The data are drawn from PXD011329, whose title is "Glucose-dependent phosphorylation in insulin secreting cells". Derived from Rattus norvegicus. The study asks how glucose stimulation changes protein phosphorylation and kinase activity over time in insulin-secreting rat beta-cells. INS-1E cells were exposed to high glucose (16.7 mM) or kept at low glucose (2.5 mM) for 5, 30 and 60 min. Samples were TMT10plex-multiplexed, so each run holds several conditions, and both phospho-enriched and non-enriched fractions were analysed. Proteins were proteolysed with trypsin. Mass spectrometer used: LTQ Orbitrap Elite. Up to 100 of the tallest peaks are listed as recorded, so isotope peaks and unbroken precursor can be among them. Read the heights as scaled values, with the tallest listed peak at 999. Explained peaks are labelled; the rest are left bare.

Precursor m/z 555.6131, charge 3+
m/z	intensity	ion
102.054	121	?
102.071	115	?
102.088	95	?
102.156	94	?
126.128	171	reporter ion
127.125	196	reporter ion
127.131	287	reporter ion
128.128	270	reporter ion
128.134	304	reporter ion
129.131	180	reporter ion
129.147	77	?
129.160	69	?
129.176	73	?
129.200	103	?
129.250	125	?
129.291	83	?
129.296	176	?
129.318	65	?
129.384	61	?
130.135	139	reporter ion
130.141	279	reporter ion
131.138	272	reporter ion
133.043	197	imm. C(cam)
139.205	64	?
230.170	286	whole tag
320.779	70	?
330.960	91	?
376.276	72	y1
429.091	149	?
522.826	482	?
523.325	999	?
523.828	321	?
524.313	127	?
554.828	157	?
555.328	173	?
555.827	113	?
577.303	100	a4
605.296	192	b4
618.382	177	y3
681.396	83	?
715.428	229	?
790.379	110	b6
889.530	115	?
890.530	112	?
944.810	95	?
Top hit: [+229.1629]-GASC[+57.0215]QGC[+57.0215]PNQK[+229.1629] [confident]
Molecular formula: C61[13C]8H115N19[15N]2O22S2
Calculated mass: 1663.8176 Da
Precursor mass error: -0.1 ppm
Matched intensity: 41%
Backbone bonds with an ion: 4 of 10
Species: Rattus norvegicus
Precursor neutral mass: 1663.817 Da
Residues whose order the peaks leave open: G1-C4, Q5-G6, C7-P8, N9-Q10